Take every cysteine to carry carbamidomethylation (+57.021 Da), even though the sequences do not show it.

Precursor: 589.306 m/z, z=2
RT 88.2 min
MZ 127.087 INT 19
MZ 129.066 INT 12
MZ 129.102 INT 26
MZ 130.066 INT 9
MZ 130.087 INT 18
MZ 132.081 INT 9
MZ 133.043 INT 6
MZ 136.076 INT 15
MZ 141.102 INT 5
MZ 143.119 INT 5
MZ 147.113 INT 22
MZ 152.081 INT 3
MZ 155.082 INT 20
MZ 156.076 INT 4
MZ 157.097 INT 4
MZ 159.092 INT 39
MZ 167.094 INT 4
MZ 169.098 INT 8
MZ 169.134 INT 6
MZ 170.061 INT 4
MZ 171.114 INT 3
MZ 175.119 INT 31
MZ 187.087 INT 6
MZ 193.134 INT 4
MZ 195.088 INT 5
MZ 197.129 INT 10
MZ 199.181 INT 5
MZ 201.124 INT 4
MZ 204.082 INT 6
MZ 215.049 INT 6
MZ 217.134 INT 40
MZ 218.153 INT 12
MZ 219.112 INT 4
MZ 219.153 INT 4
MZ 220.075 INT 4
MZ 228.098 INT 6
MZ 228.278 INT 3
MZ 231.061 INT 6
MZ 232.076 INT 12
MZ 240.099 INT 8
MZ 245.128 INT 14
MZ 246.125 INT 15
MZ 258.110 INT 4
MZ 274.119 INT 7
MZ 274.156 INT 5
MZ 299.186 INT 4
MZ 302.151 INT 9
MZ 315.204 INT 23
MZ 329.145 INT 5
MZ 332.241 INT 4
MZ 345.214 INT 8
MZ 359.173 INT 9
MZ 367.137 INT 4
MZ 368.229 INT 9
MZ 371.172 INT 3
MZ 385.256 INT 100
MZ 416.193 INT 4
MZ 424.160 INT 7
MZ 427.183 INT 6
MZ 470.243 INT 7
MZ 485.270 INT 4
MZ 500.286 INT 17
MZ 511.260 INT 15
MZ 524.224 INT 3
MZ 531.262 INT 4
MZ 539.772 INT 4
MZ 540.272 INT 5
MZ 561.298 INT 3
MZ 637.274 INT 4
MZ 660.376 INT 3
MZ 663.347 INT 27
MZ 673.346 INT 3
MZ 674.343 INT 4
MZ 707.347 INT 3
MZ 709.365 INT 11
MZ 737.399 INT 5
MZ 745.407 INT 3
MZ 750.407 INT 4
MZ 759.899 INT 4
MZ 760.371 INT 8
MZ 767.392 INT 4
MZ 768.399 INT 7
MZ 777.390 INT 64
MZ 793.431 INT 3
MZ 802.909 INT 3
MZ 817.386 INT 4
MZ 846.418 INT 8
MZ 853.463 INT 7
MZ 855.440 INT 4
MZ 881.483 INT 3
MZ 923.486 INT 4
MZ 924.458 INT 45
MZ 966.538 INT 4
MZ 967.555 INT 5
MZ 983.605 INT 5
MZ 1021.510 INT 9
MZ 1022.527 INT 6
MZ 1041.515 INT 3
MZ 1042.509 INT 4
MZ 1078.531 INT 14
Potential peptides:
1. VGPFNYDPLR | near certain, 99%
Modified residues: none
Molecular formula: C55H80N14O15
Monoisotopic mass: 1176.5928 Da
Share of listed intensity explained: 41%
Backbone bonds with an ion: 8 of 9
Protein match: Protein N-terminal asparagine amidohydrolase (A0A8R2GD00)
Position in protein: 230-239
Measured neutral mass: 1176.597 Da
Peak labels:
129.102  a2
136.076  imm Y
157.097  b2
175.119  y1
302.151  internal GPF
359.173  internal PFN
368.229  y3-NH3
385.256  y3
416.193  internal GPFN
500.286  y4
511.260  y8 2+
531.262  y9-NH3 2+
539.772  y9 2+
540.272  y9 2+ isotope
663.347  y5
777.390  y6
924.458  y7
1021.510  y8
1078.531  y9

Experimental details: organism=Bombyx mori. Conditions of this sample: material: whole animal; time: pupa, day 3 post-pupation; stage: pupa. The digestion used trypsin. Fragmentation by HCD; spectra measured on Orbitrap Exploris 480.